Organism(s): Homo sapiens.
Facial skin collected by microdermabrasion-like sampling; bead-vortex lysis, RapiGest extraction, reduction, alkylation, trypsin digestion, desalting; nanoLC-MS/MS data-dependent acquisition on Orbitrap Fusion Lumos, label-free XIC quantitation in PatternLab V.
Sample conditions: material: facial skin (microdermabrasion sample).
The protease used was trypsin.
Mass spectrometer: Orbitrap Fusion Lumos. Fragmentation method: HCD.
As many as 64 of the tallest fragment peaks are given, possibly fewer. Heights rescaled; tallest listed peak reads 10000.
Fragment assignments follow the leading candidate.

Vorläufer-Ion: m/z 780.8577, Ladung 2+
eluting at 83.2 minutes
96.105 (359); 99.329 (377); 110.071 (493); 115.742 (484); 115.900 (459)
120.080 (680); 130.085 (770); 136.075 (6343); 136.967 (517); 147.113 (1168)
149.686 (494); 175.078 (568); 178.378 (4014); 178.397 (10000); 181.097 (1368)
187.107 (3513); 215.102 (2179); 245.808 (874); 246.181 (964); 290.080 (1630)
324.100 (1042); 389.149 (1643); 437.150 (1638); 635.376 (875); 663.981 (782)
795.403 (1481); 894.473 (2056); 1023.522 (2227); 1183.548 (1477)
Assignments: Imm-Y (136.08), a2+ (187.11), y8+ (1023.52), b2+ (215.10), y7+ (894.47), int C[Carbamidomethyl]EV (389.15), int C[Carbamidomethyl]EF (437.15), int C[Carbamidomethyl]E (290.08), y6+ (795.40), y9+ (1183.55), y1+ (147.11), int YC[Carbamidomethyl] (324.10), y2+ (246.18), y5+ (635.38), y1-NH3+ (130.09), Imm-F (120.08)
Peptide: DVYC[Carbamidomethyl]EVC[Carbamidomethyl]EFLVK
Probability correct: 0.99
PTMs: carbamidomethylation on C4 and carbamidomethylation on C7; Molecular formula: C69H105N15O22S2; Calculated monoisotopic mass: 1559.7000 Da; Explained intensity: 59%; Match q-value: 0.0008; Protein: Prosaposin (PSAP, P07602); Position in protein: 312-323; Measured neutral mass: 1559.701 Da